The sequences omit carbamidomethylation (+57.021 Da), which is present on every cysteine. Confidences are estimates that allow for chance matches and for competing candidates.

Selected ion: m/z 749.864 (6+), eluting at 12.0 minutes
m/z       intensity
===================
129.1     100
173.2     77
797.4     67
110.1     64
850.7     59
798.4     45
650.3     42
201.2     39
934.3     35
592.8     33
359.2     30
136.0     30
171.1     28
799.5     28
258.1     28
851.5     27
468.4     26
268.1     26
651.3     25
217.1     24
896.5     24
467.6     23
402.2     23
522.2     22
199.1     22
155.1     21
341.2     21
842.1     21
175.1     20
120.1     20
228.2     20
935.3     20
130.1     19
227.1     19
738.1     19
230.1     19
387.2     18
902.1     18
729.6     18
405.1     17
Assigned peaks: y1 +R 175.1 | y4 +LAY 522.2 | y5 +Q 650.3 | y6 +F 797.4 | y7 +H 934.3 | y13(2+) 850.7 | b2 +LS 201.2 | a2 173.2 | immonium H 110.1 | immonium F 120.1 | immonium Y 136.0 | y7 M+1 935.3
Match: LSTDTVEHSLDNKDGPVCLQVKPCTPEFYQTHFQLAYR, tentative

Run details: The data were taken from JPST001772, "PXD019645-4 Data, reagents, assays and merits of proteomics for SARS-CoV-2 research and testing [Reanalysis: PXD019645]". Cell lysates digested, fractionated, analysed by LC-MS/MS on an Orbitrap Fusion Lumos. Digestion protease: trypsin. Data acquired on Orbitrap Fusion Lumos. Fragment masses are of low resolution, good to about 0.5 m/z.